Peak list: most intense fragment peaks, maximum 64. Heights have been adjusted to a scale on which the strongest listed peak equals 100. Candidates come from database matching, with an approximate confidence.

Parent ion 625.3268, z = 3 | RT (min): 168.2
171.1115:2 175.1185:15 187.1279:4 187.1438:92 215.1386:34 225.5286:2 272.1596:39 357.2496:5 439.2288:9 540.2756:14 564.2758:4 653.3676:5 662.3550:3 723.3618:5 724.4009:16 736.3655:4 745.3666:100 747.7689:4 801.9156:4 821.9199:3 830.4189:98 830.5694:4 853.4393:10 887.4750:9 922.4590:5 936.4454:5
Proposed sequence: no reliable match
Neutral mass: 1872.959 Da

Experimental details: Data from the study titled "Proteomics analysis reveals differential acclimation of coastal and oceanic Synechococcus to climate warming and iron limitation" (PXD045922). The sample: organism: Synechococcus sp; material: cells; medium: Aquil synthetic seawater. Enzyme: trypsin. MS/MS acquired on Q Exactive.